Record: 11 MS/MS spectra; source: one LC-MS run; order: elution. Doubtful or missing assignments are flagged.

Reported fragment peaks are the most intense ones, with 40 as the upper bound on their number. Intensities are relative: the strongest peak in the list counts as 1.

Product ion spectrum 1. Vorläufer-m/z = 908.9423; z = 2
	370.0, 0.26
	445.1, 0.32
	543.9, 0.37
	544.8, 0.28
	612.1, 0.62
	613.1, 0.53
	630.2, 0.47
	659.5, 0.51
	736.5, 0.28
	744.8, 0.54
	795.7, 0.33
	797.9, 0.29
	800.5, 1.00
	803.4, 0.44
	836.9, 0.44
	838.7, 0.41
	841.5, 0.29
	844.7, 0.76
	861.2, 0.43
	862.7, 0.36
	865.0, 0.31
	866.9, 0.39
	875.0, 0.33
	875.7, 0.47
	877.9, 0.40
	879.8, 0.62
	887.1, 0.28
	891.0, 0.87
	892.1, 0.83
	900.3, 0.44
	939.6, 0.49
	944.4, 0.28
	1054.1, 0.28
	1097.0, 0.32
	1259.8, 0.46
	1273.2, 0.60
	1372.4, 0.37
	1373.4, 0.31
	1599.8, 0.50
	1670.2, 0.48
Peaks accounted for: no ion series assigned
Proposed sequence: no confident match

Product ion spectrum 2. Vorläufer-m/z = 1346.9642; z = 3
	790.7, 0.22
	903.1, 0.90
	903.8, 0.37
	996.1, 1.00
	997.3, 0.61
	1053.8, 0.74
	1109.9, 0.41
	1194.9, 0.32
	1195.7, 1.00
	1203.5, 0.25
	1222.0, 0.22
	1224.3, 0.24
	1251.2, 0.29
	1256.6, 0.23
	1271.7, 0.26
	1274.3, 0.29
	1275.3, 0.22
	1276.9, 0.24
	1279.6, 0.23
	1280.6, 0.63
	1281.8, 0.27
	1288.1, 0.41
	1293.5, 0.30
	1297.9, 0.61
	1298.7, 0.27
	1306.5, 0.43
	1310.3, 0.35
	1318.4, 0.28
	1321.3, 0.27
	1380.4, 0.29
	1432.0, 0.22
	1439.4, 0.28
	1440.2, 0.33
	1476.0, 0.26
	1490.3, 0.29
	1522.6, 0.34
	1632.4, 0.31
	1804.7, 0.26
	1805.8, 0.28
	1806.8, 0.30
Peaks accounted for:
790.7 → y15^2
903.1 → y17^2
996.1 → y18^2
1053.8 → y19^2
1109.9 → y20^2
1194.9 → y22^2
1203.5 → y11
1256.6 → y12-18
1280.6 → y35^3
1318.4 → a12
1439.4 → y27^2
1522.6 → y14
Proposed sequence: QAIDDDC[Carbamidomethyl]NQTGQMTAGLLDWPQGTFASQVTLEGDKVK with an M+1 precursor, probability 60%; else Q[Deamidated]AIDDDC[Carbamidomethyl]NQTGQMTAGLLDWPQGTFASQVTLEGDKVK, probability 5%

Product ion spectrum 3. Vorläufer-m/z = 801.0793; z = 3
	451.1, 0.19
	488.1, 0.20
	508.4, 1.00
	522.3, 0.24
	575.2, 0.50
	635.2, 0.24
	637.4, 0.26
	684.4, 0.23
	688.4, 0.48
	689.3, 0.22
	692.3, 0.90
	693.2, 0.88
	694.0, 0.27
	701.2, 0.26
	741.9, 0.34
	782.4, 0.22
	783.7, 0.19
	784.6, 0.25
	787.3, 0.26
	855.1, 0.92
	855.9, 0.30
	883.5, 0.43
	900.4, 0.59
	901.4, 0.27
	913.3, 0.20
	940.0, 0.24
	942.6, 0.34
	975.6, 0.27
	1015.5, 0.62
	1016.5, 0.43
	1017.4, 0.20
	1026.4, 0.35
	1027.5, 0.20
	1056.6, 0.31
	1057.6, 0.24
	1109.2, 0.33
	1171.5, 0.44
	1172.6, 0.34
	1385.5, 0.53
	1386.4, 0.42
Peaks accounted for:
451.1 → y3
508.4 → y9^2
522.3 → y4
635.2 → y5
684.4 → b12-18^2
692.3 → y6
701.2 → y18^3 or a7
741.9 → b13^2
787.3 → y7-18
855.1 → b15^2
883.5 → b16^2
940.0 → b17^2
975.6 → b18^2
1015.5 → y9
1016.5 → y9 isotope
1385.5 → b12
1386.4 → b12 isotope
Proposed sequence: IAN[Deamidated]DNSLNHEYLPILGLAEFR with an M+1 precursor, probability 40%; else IANDN[Deamidated]SLNHEYLPILGLAEFR with an M+1 precursor, probability 40%

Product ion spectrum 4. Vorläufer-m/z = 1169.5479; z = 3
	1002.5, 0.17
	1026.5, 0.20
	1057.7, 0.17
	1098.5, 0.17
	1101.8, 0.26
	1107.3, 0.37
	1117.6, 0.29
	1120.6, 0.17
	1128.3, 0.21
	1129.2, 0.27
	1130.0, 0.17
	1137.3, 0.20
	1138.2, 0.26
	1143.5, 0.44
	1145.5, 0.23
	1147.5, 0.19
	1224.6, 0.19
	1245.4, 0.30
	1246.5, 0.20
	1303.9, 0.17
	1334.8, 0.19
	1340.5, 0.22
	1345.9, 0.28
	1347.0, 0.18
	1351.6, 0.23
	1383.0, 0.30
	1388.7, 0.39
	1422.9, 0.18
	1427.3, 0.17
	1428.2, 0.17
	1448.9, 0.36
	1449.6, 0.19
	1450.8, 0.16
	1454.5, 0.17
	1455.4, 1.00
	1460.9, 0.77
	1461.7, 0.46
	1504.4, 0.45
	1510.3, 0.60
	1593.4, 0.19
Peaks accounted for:
1057.7 → y9
1147.5 → y23^2
1303.9 → y11
1334.8 → y28^2
1340.5 → b14-17
1449.6 → y30^2
Proposed sequence: YSQDDNDGGSSSSGASSVAGSQGTVFKDSPLRTLK with an M+1 precursor, probability 55%

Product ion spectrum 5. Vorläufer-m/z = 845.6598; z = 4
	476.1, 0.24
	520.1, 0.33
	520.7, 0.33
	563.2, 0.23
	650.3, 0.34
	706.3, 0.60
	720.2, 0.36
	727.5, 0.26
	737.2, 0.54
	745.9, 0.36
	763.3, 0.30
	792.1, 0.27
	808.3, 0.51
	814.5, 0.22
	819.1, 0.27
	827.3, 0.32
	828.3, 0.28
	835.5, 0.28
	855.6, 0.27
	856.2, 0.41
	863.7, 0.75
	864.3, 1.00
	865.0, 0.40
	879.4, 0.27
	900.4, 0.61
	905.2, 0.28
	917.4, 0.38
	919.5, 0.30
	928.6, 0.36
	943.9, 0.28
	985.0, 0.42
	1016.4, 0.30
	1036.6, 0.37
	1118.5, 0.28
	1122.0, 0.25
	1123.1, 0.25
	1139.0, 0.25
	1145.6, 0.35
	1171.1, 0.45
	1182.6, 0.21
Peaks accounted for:
727.5 → y12^2
745.9 → y19^3
763.3 → b15^2
792.1 → y13^2
827.3 → b16^2
835.5 → y14^2
856.2 → b17^2
864.3 → y15^2
917.4 → b10
928.6 → y16^2
985.0 → y17^2
1016.4 → b11
1036.6 → y18^2
1145.6 → b12
1171.1 → b22^2
1182.6 → y20^2
Proposed sequence: IGAGGIDGYLVEYCLEGSEEWVPANKEPVER, probability 90%
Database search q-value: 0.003

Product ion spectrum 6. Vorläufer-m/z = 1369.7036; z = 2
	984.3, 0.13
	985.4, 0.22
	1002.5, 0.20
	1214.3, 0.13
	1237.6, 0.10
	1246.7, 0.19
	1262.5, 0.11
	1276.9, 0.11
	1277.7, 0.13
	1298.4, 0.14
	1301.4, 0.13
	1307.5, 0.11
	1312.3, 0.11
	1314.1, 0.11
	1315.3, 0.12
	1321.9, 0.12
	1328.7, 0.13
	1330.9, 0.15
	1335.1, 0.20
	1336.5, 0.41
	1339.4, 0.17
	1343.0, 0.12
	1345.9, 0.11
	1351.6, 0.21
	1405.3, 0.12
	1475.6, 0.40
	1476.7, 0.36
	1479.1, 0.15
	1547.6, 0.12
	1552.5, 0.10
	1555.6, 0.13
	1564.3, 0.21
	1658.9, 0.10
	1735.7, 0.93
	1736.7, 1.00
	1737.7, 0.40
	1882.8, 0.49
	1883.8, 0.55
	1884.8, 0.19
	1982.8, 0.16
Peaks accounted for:
984.3 → b9-18
985.4 → b9-17
1002.5 → b9
1262.5 → b11
1658.9 → b15
1883.8 → y16
1884.8 → y16 isotope
1982.8 → y17
Proposed sequence: GQLTIDQVFPYPSVLSEEQ[Deamidated]AQFLK, probability 30%; else GQLTIDQVFPYPSVLSEEQAQFLK with an M+1 precursor, probability 25%; else GQLTIDQVFPYPSVLSEEQAQ[Deamidated]FLK, probability 25%

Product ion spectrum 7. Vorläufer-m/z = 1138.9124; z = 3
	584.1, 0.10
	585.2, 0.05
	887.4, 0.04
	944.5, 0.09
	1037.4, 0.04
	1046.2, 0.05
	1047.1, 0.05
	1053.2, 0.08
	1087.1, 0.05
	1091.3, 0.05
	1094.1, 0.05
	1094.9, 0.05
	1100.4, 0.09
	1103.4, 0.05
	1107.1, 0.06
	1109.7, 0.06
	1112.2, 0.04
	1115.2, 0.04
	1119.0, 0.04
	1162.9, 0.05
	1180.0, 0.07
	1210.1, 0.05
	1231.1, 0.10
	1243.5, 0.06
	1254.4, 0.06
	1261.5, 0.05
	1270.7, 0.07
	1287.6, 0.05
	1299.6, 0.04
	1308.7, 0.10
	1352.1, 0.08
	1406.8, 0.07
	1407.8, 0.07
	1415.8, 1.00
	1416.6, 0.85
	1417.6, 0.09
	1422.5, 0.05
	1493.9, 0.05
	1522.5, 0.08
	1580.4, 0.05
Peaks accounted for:
584.1 → b6
585.2 → b6 isotope
887.4 → y7
944.5 → y24^3
1053.2 → y28^3
1109.7 → y19^2
1308.7 → b12-17
1406.8 → y24-18^2
1415.8 → y12
1416.6 → y12 isotope
1493.9 → y26^2
1522.5 → y27^2
Proposed sequence: WALGGVPLQC[Carbamidomethyl]NEMNDITVEQGTLYLLTLHK with an M+1 precursor, probability 25%; else WALGGVPLQC[Carbamidomethyl]NEMNDITVEQ[Deamidated]GTLYLLTLHK, probability 20%

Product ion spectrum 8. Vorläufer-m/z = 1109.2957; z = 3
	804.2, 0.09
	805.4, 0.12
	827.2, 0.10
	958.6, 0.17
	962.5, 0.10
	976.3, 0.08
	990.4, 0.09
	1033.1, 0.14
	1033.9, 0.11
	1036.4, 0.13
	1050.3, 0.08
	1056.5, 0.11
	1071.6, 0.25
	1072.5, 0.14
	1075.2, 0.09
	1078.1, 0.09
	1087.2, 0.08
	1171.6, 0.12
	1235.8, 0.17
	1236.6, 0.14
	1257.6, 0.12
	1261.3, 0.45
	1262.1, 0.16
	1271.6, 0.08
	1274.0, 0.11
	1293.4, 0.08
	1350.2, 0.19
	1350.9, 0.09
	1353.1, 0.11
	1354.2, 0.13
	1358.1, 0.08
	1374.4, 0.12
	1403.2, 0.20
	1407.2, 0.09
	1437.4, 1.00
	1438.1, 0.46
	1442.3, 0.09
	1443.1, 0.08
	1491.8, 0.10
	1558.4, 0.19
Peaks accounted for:
1056.5 → y20^2
1071.6 → y31^3
1171.6 → y10
1261.3 → y24^2
1353.1 → y26^2
1358.1 → b27-18^2
1403.2 → y27^2
1558.4 → y30^2
Proposed sequence: LPPNVVAIPDVVQAATGADILVFVVPHQFIGK with an M+1 precursor, probability 35%; else LPPN[Deamidated]VVAIPDVVQAATGADILVFVVPHQFIGK, probability 15%
The extra dalton could be deamidation or an isotope peak.

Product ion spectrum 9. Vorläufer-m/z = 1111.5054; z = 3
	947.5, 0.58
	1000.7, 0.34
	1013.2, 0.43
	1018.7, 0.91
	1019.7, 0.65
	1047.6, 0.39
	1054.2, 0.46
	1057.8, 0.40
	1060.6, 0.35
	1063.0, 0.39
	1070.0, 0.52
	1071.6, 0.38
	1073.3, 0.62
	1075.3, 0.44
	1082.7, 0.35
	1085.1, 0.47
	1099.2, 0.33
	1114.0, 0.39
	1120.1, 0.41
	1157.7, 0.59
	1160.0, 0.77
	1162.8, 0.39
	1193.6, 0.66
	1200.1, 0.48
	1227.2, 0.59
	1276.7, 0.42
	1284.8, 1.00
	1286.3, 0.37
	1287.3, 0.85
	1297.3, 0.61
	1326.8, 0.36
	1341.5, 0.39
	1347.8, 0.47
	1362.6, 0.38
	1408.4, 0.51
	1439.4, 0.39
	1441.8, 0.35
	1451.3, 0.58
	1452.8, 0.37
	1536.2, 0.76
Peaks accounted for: no ion series assigned
Proposed sequence: unidentified

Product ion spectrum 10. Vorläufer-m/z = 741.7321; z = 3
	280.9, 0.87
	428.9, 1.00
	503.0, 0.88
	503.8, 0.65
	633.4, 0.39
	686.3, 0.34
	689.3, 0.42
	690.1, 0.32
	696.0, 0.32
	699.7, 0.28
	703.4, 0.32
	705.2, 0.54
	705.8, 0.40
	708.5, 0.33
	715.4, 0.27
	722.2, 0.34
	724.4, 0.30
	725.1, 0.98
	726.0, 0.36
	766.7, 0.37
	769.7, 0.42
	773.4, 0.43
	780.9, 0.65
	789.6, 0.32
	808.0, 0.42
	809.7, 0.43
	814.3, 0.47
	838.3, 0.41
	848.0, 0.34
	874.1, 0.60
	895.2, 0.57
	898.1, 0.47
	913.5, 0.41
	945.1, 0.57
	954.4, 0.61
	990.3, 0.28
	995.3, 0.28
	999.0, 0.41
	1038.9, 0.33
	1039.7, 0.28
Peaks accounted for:
689.3 → y13^2
705.8 → b13^2
715.4 → y7
814.3 → y8
848.0 → b16^2
913.5 → y9
954.4 → b18^2
999.0 → y19^2
1038.9 → b20^2
Proposed sequence: IIGIN[Deamidated]GDYFANMVVDAVLAVK, probability 55%; else IIGINGDYFAN[Deamidated]MVVDAVLAVK, probability 30%
The peaks do not settle the modification site.

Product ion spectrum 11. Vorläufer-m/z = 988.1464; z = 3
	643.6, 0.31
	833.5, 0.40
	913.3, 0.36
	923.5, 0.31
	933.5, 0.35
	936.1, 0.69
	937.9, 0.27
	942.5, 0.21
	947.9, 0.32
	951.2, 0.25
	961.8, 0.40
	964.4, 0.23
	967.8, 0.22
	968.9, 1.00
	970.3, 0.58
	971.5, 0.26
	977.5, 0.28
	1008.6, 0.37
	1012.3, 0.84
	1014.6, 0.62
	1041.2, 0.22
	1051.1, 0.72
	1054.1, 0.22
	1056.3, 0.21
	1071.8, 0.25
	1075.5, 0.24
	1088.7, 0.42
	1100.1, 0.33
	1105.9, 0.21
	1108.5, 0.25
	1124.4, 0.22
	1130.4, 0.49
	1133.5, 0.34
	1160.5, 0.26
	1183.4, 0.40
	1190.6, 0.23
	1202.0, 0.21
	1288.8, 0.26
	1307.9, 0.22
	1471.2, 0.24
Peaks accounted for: no ion series assigned
Proposed sequence: no confident match

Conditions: Enzyme: trypsin. Fragmentation used: CID. Low-resolution MS/MS; allow 0.5 m/z on fragment masses.